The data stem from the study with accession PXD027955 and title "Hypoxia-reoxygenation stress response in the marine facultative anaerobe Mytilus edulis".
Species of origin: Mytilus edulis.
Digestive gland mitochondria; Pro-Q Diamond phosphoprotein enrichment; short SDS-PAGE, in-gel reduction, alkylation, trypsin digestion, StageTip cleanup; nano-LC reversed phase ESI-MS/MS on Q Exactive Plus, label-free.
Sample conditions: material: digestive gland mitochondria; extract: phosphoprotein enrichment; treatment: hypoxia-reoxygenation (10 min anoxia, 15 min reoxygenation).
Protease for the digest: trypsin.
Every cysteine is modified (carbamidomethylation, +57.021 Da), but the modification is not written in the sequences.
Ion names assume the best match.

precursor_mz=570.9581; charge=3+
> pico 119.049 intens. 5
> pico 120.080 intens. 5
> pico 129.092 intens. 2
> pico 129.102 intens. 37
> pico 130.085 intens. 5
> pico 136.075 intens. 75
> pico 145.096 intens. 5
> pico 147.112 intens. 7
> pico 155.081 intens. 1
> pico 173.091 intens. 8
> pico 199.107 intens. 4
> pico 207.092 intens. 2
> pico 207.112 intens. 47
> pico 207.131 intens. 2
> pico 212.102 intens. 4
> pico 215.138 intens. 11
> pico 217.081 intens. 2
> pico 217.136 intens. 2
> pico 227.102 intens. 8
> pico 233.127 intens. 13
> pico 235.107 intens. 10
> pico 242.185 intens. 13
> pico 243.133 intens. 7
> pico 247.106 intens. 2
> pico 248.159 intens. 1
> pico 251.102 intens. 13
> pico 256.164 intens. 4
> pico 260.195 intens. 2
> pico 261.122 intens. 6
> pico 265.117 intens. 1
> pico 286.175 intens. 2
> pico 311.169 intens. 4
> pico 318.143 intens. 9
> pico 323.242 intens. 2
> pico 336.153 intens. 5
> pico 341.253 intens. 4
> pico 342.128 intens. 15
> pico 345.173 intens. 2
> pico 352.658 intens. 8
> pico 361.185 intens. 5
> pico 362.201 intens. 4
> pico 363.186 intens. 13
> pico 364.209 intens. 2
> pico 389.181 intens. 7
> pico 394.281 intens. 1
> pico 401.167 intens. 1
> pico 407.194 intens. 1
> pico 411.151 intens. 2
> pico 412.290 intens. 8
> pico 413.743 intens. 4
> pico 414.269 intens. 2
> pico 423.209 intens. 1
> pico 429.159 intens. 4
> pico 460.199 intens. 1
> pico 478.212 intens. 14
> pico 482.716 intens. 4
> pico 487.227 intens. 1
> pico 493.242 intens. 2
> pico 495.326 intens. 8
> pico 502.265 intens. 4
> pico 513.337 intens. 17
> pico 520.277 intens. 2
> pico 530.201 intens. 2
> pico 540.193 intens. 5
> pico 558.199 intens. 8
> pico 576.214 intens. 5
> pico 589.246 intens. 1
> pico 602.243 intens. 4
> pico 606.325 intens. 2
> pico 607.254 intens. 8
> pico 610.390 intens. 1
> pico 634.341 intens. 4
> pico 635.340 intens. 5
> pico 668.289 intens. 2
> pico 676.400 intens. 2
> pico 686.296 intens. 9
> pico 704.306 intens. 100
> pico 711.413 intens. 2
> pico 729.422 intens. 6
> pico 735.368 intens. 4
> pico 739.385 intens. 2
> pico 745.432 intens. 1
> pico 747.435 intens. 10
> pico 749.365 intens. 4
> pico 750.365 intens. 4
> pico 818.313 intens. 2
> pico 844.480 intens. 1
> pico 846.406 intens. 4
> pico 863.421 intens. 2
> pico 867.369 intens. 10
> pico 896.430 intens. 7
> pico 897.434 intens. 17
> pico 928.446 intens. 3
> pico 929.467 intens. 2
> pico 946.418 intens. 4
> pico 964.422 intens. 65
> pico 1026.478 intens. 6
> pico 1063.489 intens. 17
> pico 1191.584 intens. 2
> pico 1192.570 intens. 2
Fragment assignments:
| m/z | ion |
|---|---|
| 147.112 | y1 |
| 363.186 | y3 |
| 478.212 | y4 |
| 607.254 | y5 |
| 704.306 | y6 |
| 352.658 | y6²⁺ |
| 867.369 | y7 |
| 964.422 | y8 |
| 482.716 | y8²⁺ |
| 1063.489 | y9 |
| 1191.584 | y10 |
| 235.107 | b2 |
| 336.153 | b3 |
| 407.194 | b4 |
| 520.277 | b5 |
| 747.435 | b7 |
| 129.102 | y1-H2O |
| 130.085 | y1-NH3 |
| 345.173 | y3-H2O |
| 173.091 | y3-H2O²⁺ |
| 460.199 | y4-H2O |
| 589.246 | y5-H2O |
| 686.296 | y6-H2O |
| 946.418 | y8-H2O |
| 318.143 | b3-H2O |
| 389.181 | b4-H2O |
| 502.265 | b5-H2O |
| 729.422 | b7-H2O |
| 413.743 | b8-H2O²⁺ |
| 207.112 | a2 |
| 199.107 | PE-CO internal |
| 217.081 | SE internal |
| 227.102 | PE internal |
| 233.127 | PY-CO internal |
| 242.185 | LK internal |
| 247.106 | YT-H2O internal |
| 261.122 | PY internal |
| 265.117 | YT internal |
| 286.175 | TAL internal |
| 341.253 | LKV internal |
| 342.128 | PED internal |
| 412.290 | ALKV internal |
| 414.269 | TALK internal |
| 429.159 | PEDS internal |
| 558.199 | PEDSE internal |
| 602.243 | PYPED internal |
| 136.075 | Y immonium |
Call: AYTALKVPYPEDSEK - 0.99
Molecular formula: C78H119N17O26; Monoisotopic mass: 1709.8512 Da; Bonds covered: 12 of 14; Protein match: ATPeF0D (MEDL_6716, A0A8S3Q7P2); Position in protein: 73-87; Protein's organism: Mytilus edulis; Neutral mass: 1709.852 Da